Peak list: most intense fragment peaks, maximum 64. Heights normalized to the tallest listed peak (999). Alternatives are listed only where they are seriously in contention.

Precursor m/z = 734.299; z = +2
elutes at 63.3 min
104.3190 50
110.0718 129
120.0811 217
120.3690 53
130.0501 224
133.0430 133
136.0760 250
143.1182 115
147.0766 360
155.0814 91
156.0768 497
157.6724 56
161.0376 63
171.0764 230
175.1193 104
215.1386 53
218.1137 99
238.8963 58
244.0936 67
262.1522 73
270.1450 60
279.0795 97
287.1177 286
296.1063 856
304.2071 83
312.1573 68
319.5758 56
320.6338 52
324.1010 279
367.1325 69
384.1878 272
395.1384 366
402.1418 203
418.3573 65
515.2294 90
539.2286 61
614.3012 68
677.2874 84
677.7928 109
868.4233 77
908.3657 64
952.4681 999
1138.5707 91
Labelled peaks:
296.1063: a2
156.0768: y1
395.1384: b3
287.1177: y2
324.1010: b2
136.0760: immonium Y
402.1418: y3
133.0430: a1
110.0718: immonium H
515.2294: y4
614.3012: y5
244.0936: int DQ
Top hit: C(+57.02)YASDQEVLDMH
Reliability: secure
Runners-up: none close
Mods: carbamidomethylation on C1 | Elemental formula: C60H90N16O23S2 | Matched intensity: 44% | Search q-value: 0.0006 | Protein match: Protein PML (PML, P29590) | Taxon: Homo sapiens | Residues whose order the peaks leave open: C1-Y2, S4-E7

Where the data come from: Organism(s): Homo sapiens. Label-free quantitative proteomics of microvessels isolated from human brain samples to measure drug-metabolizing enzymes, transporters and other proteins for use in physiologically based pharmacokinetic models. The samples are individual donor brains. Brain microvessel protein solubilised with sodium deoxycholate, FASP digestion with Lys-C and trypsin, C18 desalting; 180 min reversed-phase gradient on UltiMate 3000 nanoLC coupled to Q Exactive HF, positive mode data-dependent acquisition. The peptides come from proteins digested with trypsin. Instrument = Q Exactive HF; fragmentation = HCD.